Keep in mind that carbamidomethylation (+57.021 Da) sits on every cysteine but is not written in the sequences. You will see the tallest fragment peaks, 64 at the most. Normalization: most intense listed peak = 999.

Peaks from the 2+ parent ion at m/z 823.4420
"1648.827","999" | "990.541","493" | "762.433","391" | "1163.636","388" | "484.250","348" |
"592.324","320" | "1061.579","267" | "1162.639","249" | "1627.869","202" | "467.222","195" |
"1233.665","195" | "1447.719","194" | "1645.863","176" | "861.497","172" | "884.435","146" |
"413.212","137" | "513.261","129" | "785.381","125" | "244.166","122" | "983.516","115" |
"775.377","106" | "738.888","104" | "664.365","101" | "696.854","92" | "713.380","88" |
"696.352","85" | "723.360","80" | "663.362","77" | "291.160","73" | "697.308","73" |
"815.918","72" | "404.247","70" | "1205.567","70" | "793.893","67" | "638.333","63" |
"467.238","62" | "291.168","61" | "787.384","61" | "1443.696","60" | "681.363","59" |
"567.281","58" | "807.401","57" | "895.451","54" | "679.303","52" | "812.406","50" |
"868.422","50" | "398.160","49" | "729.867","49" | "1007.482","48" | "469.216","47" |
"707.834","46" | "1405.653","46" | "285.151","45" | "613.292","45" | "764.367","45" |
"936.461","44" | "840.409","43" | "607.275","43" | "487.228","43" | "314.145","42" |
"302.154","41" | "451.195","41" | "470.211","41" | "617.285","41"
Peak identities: 285.15 = b3 | 291.17 = y3 | 314.15 = int. NQA | 404.25 = y4 | 413.21 = b4 | 467.22 = b5-NH3 | 484.25 = b5 | 567.28 = b6-H2O | 592.32 = y6 | 638.33 = b7-H2O | 663.36 = y7 | 681.36 = y14(2+) | 729.87 = y15-NH3(2+) | 762.43 = y8 | 785.38 = b8 | 861.50 = y9 | 884.44 = b9 | 983.52 = b10 | 990.54 = y10 | 1061.58 = y11 | 1162.64 = y12 | 1233.67 = y13 | 1645.86 = precursor
First choice: AVNQATAEVVASTISGK
Reliability: firm
Modifications: none; Formula: C69H120N20O26; Theoretical neutral mass: 1644.8683 Da; Precursor mass error: +0.7 ppm; Backbone bonds with an ion: 11 of 16; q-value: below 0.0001; Order not shown by the fragments: A1-N3, S12-T13, S15-K17

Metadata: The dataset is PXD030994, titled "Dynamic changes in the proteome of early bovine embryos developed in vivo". The sample derives from Bos taurus. Recorded for this sample: strain: Holstein (donor dams); material: pooled embryos; setting: developed in vivo; time: 8-12 cell stage. The protein sample was treated with trypsin for digestion. Tandem mass spectra were obtained on timsTOF Pro.